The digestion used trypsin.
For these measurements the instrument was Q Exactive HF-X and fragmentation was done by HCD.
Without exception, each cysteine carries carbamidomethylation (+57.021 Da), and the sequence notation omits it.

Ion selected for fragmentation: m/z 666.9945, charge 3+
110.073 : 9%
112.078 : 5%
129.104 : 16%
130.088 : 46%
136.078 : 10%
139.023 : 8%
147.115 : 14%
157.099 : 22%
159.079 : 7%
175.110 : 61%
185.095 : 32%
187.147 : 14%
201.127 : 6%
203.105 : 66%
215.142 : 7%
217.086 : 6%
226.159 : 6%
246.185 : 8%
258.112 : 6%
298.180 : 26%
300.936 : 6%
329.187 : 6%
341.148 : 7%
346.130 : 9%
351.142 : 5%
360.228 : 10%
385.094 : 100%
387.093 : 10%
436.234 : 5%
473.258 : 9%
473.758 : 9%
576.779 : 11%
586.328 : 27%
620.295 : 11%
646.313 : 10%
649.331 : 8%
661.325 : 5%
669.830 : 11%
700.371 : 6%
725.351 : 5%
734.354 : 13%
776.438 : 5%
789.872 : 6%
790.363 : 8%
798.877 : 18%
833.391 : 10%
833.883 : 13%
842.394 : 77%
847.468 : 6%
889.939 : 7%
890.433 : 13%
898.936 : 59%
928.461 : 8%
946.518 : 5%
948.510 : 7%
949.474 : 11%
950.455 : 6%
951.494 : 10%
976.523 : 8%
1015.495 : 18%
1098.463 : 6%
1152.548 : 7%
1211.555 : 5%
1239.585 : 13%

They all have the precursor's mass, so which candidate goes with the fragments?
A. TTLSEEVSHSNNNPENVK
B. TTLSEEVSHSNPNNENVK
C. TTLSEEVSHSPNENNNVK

TTLSEEVSHSNNNPENVK, option A.

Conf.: 0.99
Labelled peaks: 110.073 = immonium H, 129.104 = y_1-H2O, 130.088 = y_1-NH3, 147.115 = y_1, 175.110 = a_2, 185.095 = b_2-H2O, 187.147 = int(TL-CO), 201.127 = int(LS), 203.105 = b_2, 215.142 = int(TL), 217.086 = int(SE), 246.185 = y_2, 298.180 = b_3-H2O, 341.148 = int(NPE), 346.130 = int(SEE), 360.228 = y_3, 576.779 = y_10++, 586.328 = y_5, 620.295 = y_11++, 669.830 = y_12++, 700.371 = y_6, 725.351 = y_13-H2O++, 734.354 = y_13++, 789.872 = y_14-H2O++, 790.363 = y_14-NH3++, 798.877 = y_14++, 833.391 = y_15-H2O++, 833.883 = y_15-NH3++, 842.394 = y_15++, 889.939 = y_16-H2O++, 890.433 = y_16-H2O++ iso1, 898.936 = y_16++, 928.461 = y_8, 1015.495 = y_9, 1152.548 = y_10, 1239.585 = y_11